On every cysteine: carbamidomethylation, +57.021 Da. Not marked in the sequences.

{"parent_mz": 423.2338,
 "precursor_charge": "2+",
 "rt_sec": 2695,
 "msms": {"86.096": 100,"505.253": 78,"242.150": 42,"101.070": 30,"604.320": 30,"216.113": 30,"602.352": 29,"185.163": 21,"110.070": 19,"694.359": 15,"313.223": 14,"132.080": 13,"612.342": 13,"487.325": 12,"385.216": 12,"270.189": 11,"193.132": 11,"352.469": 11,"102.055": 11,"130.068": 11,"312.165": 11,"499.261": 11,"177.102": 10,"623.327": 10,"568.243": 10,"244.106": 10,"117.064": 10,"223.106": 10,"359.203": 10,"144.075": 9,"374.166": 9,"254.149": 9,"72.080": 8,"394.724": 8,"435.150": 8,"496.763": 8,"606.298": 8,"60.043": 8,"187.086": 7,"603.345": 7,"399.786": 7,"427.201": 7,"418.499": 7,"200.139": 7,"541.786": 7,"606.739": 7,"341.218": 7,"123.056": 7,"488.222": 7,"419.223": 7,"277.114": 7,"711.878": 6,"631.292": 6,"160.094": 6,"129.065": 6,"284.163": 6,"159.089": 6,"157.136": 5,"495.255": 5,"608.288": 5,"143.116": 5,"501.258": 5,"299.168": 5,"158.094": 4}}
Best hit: GALVGSWR
Chance of being right: 0.90
Mods: none; Calculated mass: 844.4555 Da; Precursor mass error: -2.9 ppm; Intensity explained: 42%; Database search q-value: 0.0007; Protein: DUF7847 domain-containing protein (HFX_2200, I3R6M9); Residues: 207-214; Organism: Haloferax mediterranei
Annotated peaks: [(86.096, "imm. L/I"), (505.253, "y4"), (242.150, "b3"), (101.070, "a2"), (604.320, "y5"), (313.223, "a4"), (359.203, "y6++"), (72.080, "imm. V"), (394.724, "y7++"), (60.043, "imm. S"), (341.218, "b4"), (488.222, "y4-NH3"), (129.065, "b2"), (158.094, "y1-NH3")]

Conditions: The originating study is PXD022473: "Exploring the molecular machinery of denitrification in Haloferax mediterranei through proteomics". Sampled organism(s): Haloferax mediterranei ATCC 33500. Sample conditions: strain: R-4 (ATCC 33500); material: membrane fraction (detergent micelles); genotype: wild type; treatment: anaerobic with 50 mM nitrate (denitrifying); time: 6 days anaerobic incubation; medium: 20% salt water with 0.5% yeast extract; extract: Triton X-100 solubilised membrane proteins; method: reversed-phase peptide LC, positive ESI QTOF, Auto MS/MS. Cleavage enzyme: trypsin. Fragmentation by CID.